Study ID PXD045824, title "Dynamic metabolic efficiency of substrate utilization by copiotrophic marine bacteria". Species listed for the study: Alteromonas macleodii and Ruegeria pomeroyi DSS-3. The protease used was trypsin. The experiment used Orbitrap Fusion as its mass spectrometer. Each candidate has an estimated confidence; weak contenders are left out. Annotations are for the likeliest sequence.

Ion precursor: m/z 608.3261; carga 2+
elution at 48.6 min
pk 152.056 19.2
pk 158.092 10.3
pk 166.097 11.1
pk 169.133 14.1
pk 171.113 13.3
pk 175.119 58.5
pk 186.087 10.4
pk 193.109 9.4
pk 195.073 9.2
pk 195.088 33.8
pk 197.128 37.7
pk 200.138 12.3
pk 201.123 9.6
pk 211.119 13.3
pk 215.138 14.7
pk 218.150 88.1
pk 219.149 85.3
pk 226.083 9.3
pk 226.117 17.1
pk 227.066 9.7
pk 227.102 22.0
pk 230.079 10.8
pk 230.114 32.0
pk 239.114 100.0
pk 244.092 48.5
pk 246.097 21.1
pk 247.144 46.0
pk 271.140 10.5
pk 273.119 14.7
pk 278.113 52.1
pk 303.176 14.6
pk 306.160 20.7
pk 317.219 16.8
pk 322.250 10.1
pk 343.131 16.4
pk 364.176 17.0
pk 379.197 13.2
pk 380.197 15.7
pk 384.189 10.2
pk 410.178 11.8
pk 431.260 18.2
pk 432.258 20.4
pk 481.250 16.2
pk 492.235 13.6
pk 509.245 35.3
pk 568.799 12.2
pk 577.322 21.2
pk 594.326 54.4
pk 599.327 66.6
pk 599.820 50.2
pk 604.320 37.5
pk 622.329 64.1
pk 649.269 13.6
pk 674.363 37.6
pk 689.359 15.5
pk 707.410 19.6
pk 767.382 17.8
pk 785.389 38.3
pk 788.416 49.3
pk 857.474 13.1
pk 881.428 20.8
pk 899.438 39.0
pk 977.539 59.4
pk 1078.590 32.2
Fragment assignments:
mz,ion
218.150,y2
317.219,y3
431.260,y4
594.326,y5
707.410,y6
977.539,y9
1078.590,y10
239.114,b2
410.178,b4
509.245,b5
622.329,b6
785.389,b7
899.438,b8
200.138,y2-H2O
201.123,y2-NH3
604.320,b6-H2O
767.382,b7-H2O
881.428,b8-H2O
211.119,a2
481.250,a5
599.327,parent-H2O 2+
599.820,parent-NH3 2+
171.113,int(VA)
271.140,int(GNV)
273.119,int(TGN)
278.113,int(YN)
Suggested sequence: HTGNVIYNVAK
Confidence in the match: confident, 99%
PTMs: none | Chemical formula: C54H86N16O16 | Calculated mass: 1214.6408 Da | Precursor error: -2.6 ppm | Intensity explained: 52% | Backbone bonds with an ion: 8 of 10 | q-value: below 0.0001 | Measured neutral mass: 1214.638 Da